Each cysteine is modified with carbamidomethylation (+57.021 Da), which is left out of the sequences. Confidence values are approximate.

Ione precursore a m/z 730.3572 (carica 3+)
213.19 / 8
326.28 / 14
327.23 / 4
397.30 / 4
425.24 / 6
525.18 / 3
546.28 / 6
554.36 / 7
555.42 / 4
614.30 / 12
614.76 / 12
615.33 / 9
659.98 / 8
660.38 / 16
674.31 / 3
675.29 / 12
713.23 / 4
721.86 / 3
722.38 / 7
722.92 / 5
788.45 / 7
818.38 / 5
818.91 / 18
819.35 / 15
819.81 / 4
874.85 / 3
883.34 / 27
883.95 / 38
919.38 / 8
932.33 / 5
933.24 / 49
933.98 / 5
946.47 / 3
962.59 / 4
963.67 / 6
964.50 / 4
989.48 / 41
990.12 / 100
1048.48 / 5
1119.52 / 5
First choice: IVLVEYNMPNHPSGVGGYDK, probability 0.90
Modifications: none | Formula: C98H149N25O30S | Monoisotopic mass: 2188.0623 Da | Error: -5.7 ppm | Backbone bonds with an ion: 4 of 19 | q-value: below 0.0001 | Source protein: DUF6815 domain-containing protein (AB1Y20_023403, A0AB34JDR4) | Position in protein: 502-521 | Organism: Prymnesium parvum | Neutral mass: 2188.050 Da | Stretches of unproven order: I1-V2, V4-E5, Y6-M8, P9-K20
Fragment matches: 213.19 b2, 326.28 b3, 397.30 a4, 554.36 b5, 614.30 y12 2+, 659.98 y18 3+, 818.38 y15 2+, 883.34 y16 2+ or b17 2+, 932.33 y17 2+, 962.59 b8

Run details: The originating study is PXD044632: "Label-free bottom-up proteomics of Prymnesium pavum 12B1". This sample is of Prymnesium parvum origin. Protease for the digest: trypsin. The peptide ions were fragmented by CID; the mass spectrometer was Orbitrap Fusion. Low-resolution MS/MS; allow 0.5 m/z on fragment masses.